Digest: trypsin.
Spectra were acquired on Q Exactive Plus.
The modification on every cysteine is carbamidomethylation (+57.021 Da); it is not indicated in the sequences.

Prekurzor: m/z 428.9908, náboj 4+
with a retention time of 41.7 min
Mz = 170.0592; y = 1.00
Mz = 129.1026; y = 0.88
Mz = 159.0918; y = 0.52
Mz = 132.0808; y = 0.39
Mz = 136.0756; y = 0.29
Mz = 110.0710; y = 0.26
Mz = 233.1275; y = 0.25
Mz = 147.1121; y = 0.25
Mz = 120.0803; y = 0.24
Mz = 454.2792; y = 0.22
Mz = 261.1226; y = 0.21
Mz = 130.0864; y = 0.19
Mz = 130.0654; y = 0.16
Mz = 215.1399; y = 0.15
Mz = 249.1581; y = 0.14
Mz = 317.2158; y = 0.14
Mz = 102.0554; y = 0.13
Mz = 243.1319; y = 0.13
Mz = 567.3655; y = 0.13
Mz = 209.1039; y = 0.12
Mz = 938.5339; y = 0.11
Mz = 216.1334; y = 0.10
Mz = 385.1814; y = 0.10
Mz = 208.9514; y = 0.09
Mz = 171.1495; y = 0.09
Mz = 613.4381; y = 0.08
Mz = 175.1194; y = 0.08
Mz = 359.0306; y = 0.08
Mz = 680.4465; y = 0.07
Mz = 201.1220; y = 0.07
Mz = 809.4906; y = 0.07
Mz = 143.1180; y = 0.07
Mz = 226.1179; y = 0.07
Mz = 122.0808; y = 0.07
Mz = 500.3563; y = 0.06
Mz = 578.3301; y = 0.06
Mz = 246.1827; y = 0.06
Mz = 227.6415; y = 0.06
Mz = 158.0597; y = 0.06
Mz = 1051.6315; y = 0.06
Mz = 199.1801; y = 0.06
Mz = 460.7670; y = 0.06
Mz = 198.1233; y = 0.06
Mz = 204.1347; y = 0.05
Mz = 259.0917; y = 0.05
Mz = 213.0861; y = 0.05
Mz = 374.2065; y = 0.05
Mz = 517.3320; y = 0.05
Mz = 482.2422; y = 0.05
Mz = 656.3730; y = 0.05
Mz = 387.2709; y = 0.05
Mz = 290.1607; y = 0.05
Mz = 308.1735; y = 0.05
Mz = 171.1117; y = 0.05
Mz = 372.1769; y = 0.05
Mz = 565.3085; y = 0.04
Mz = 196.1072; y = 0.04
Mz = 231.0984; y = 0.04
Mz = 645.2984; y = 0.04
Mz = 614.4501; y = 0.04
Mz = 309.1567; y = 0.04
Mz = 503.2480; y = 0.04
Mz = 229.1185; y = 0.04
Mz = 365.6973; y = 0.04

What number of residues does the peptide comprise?
Length: 14 residues.

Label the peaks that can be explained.
- y1, 147.1121
- y2, 246.1827
- y3, 317.2158
- y4, 454.2792
- y4^2, 227.6415
- y5, 567.3655
- y6, 680.4465
- y7, 809.4906
- y8, 938.5339
- y9, 1051.6315
- y11^2, 656.3730
- y1-18, 129.1026
- y1-17, 130.0864
- y8-18^2, 460.7670
- b3-17, 385.1814
- b4-17, 482.2422
- b5-17, 645.2984
- internal-HAV, 308.1735
- internal-IEE, 372.1769
- internal-PYI, 374.2065
- internal-PYIE, 503.2480
- E immonium, 102.0554
- H immonium, 110.0710
- Y immonium, 136.0756
- W immonium, 159.0918

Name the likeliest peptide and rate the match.
WSKPYIEEIIHAVK (0.99)

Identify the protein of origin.
Uroporphyrinogen decarboxylase 1, chloroplastic (HEME1, Q93ZB6), residues 274 to 287; the same sequence is also encoded elsewhere (other genes: 3).

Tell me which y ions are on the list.
y1, y2, y3, y4, y5, y6, y7, y8, y9 and y11.

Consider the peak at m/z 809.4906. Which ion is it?
The signal at m/z 809.4906 is annotated y7: the last 7 residues (EIIHAVK), charge 1+.

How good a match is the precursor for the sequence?
theoretical_mz=428.9897; error=+2.5 ppm.